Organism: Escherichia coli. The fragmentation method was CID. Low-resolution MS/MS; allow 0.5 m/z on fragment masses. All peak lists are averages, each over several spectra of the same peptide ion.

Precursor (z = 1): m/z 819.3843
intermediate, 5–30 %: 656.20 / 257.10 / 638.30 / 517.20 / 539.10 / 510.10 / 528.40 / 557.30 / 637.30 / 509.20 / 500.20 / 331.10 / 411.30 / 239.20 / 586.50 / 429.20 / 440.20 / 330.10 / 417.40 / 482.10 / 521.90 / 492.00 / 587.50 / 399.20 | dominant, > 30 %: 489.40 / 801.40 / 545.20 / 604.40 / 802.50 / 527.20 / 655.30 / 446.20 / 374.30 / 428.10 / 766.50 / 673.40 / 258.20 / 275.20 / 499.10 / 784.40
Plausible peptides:
1. SQDDVQK | very high
Mods: none | Elemental formula: C32H54N10O15 | Matched intensity: 63% | Cleavages seen: 5 of 6 | From protein: Ribosome-recycling factor (frr, P0A805) | Position in protein: 156-162 | Stretches of unproven order: S1-Q2
Annotation: 257.10 is y2-H2O+, 258.20 is y2-NH3+, 275.20 is y2+, 331.10 is b3+, 374.30 is y3+, 428.10 is b4-H2O+, 429.20 is b4-H2O+ iso1, 446.20 is b4+, 489.40 is y4+, 517.20 is a5+, 527.20 is b5-H2O+, 545.20 is b5+, 604.40 is y5+, 655.30 is b6-H2O+, 656.20 is b6-H2O+ iso1, 673.40 is b6+, 801.40 is precursor-H2O+